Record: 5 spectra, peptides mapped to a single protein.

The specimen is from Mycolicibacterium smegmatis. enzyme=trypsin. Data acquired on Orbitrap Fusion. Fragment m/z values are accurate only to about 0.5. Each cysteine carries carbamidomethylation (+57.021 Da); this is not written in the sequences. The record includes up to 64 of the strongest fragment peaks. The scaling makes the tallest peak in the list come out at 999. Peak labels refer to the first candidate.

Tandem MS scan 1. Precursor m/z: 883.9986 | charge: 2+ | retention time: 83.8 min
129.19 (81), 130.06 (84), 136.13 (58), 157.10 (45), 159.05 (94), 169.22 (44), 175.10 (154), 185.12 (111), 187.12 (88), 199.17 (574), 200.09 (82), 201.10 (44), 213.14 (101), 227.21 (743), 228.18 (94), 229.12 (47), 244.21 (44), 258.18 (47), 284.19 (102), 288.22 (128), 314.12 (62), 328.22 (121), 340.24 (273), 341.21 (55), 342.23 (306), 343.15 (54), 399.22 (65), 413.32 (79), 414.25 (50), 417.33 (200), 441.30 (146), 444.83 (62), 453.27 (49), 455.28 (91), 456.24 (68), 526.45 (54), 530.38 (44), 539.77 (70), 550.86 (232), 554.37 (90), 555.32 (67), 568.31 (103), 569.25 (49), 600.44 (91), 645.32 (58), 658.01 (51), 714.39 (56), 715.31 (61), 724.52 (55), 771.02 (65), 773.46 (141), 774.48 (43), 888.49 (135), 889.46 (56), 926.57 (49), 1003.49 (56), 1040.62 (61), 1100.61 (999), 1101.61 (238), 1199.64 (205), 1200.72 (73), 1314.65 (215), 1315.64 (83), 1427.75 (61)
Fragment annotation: 175.10 y1, 288.22 y2, 417.33 y3, 645.32 y5, 773.46 y6, 888.49 y7, 444.83 y7++, 1003.49 y8, 1100.61 y9, 550.86 y9++, 1199.64 y10, 600.44 y10++, 1314.65 y11, 658.01 y11++, 1427.75 y12, 714.39 y12++, 771.02 y13++, 227.21 b2, 340.24 b3, 453.27 b4, 568.31 b5, 157.10 y1-H2O, 399.22 y3-H2O, 199.17 a2, 569.25 b5 M+1, 774.48 y6 M+1, 889.46 y7 M+1, 1101.61 y9 M+1, 1200.72 y10 M+1, 1315.64 y11 M+1
Candidates:
  LIILDVPDDKIDELR - 99%

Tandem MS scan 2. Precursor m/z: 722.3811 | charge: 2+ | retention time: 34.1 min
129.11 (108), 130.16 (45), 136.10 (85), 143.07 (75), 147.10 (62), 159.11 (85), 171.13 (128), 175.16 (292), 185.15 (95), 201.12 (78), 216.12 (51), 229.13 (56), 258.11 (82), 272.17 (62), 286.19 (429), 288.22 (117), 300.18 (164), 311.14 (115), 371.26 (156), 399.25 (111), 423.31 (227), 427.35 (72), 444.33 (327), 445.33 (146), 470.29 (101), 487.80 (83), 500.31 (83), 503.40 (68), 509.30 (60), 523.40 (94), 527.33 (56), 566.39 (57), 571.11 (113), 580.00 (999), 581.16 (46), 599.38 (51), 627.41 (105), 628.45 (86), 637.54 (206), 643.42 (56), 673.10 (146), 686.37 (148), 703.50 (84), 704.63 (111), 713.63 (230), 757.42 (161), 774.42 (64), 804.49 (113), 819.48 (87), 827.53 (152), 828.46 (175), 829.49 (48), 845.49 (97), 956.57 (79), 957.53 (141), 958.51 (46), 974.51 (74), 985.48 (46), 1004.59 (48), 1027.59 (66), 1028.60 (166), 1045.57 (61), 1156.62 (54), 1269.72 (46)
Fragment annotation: 175.16 y1, 288.22 y2, 444.33 y3, 703.50 y6, 774.42 y7, 845.49 y8, 423.31 y8++, 974.51 y9, 487.80 y9++, 1045.57 y10, 523.40 y10++, 580.00 y11++, 637.54 y12++, 673.10 y13++, 171.13 b2, 286.19 b3, 399.25 b4, 470.29 b5, 599.38 b6, 1156.62 b12, 1269.72 b13, 427.35 y3-NH3, 686.37 y6-NH3, 757.42 y7-NH3, 827.53 y8-H2O, 828.46 y8-NH3, 956.57 y9-H2O, 957.53 y9-NH3, 1027.59 y10-H2O, 1028.60 y10-NH3, 143.07 a2, 258.11 a3, 371.26 a4, 713.63 precursor-H2O++, 829.49 y8-NH3 M+1, 958.51 y9-NH3 M+1
Candidates:
  VADLAEAAGSDRIR - 99%

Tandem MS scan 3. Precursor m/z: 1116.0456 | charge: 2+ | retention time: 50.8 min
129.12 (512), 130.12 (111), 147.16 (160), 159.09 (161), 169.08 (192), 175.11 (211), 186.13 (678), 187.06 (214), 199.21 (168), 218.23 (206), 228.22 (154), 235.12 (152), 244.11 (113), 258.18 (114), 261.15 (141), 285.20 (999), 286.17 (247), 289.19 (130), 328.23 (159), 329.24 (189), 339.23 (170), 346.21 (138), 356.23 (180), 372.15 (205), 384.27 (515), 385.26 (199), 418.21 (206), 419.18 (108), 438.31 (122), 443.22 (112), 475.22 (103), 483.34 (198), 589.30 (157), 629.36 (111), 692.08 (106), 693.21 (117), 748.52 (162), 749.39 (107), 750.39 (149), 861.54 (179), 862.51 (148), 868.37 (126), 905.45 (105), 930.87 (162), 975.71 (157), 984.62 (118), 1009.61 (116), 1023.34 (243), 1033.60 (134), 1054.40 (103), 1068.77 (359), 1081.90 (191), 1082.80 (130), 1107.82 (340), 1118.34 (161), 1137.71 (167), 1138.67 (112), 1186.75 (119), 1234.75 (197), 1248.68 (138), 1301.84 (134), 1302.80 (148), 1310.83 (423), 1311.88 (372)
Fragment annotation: 147.16 y1, 218.23 y2, 346.21 y3, 475.22 y4, 589.30 y5, 984.62 y9, 1023.34 y18++, 244.11 b3, 372.15 b4, 629.36 b6, 129.12 y1-H2O, 328.23 y3-H2O, 329.24 y3-NH3, 169.08 b2-H2O
Candidates:
  GEGQWALGYREPLNANEQAK - 99%

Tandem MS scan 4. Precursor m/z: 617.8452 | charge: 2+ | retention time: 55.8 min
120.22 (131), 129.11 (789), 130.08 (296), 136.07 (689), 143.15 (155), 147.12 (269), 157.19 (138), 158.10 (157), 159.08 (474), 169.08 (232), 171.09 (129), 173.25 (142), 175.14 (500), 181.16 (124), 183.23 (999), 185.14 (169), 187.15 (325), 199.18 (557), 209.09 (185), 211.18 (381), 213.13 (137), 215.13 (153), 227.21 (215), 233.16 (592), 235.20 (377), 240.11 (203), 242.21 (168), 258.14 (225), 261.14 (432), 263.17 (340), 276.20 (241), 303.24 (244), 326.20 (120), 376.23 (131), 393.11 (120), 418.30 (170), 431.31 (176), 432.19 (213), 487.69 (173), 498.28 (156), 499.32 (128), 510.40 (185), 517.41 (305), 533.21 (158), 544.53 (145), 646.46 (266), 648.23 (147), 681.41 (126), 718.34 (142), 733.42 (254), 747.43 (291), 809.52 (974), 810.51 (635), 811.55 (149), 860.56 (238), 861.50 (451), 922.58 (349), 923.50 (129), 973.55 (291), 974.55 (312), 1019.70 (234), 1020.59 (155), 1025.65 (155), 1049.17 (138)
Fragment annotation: 147.12 y1, 276.20 y2, 432.19 y4, 733.42 y6, 861.50 y7, 974.55 y8, 544.53 y9++, 261.14 b2, 860.56 b7, 129.11 y1-H2O, 258.14 y2-H2O, 233.16 a2, 159.08 Imm-W
Candidates:
  FLIKDWGVEK - 99%

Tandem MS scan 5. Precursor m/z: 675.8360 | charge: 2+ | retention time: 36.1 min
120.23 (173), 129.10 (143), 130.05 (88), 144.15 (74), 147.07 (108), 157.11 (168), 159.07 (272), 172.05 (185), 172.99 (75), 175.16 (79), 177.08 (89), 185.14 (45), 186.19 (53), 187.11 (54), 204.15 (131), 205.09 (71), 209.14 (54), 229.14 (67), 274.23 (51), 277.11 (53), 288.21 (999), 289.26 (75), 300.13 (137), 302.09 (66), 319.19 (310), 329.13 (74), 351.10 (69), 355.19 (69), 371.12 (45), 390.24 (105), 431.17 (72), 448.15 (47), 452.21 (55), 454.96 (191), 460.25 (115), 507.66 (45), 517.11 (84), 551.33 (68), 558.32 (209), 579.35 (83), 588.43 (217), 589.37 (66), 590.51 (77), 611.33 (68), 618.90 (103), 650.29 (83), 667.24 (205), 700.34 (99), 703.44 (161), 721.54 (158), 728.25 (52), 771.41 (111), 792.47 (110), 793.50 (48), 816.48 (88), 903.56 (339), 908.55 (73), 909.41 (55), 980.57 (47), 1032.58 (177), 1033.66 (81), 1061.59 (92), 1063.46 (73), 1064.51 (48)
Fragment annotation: 175.16 y1, 288.21 y2, 460.25 y4, 588.43 y5, 703.44 y6, 816.48 y7, 903.56 y8, 452.21 y8++, 1032.58 y9, 590.51 y10++, 618.90 y11++, 172.05 b2, 319.19 b3, 448.15 b4, 1063.46 b10, 157.11 y1-H2O, 302.09 b3-NH3, 431.17 b4-NH3, 144.15 a2, 517.11 y9++ or b5-H2O, 120.23 Imm-F, 589.37 y5 M+1, 1033.66 y9 M+1, 1064.51 b10 M+1
Candidates:
  NGFESIDKGDLR - 99%

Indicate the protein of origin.
assimilatory sulfite reductase (ferredoxin) (MSMEI_4414, I7FQ98).

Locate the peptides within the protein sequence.
GEGQWALGYREPLNANEQAK (26-45), NGFESIDKGDLR (64-75), FLIKDWGVEK (308-317), VADLAEAAGSDRIR (376-389), LIILDVPDDKIDELR (396-410).

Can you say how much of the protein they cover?
71 of its 569 residues (12%).